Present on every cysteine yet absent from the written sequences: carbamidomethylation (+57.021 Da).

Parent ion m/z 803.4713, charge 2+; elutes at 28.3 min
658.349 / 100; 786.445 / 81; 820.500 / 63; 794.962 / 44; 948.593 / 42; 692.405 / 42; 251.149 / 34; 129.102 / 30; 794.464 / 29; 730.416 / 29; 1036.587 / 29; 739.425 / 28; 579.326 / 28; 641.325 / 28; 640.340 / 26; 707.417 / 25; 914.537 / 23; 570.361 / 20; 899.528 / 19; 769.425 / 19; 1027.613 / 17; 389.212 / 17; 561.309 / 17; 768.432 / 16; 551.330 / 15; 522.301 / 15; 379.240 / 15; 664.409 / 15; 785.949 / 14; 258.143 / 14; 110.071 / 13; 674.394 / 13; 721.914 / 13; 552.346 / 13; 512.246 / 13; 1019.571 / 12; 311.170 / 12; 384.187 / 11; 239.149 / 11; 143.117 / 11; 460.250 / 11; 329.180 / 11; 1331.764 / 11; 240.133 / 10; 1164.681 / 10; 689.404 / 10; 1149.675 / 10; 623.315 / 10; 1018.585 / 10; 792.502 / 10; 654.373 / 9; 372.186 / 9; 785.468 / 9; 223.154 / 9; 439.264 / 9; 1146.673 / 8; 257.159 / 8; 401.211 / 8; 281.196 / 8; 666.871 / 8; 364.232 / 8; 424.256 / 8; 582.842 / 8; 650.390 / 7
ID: KGIGTLHLKPTANQK
Confidence: very strong, 99%
Elemental formula: C71H124N22O20
Precursor error: -5.1 ppm
Intensity explained: 70%
Cleavages seen: 11 of 14
From protein: Nuclear pore complex protein Nup50 (NUP50, Q9UKX7)
Residues: 376-390
Protein's organism: Homo sapiens
Matched peaks:
389.212 y3
460.250 y4
658.349 y6
786.445 y7
899.528 y8
1036.587 y9
1149.675 y10
654.373 y12 2+
739.425 y14 2+
570.361 b6
707.417 b7
820.500 b8
948.593 b9
1331.764 b13
730.416 b14 2+
129.102 y1-H2O
257.159 y2-H2O
258.143 y2-NH3
372.186 y3-NH3
640.340 y6-H2O
641.325 y6-NH3
768.432 y7-H2O
769.425 y7-NH3
281.196 b3-H2O
439.264 b5-H2O
552.346 b6-H2O
689.404 b7-H2O
792.502 a8
794.464 precursor-H2O 2+
794.962 precursor-NH3 2+
223.154 internal-LH-CO
251.149 internal-LH
329.180 internal-GIGT
364.232 internal-LHL
384.187 internal-PTAN
512.246 internal-PTANQ
110.071 imm H

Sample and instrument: Sample species: Homo sapiens. The experiment used HCD for fragmentation.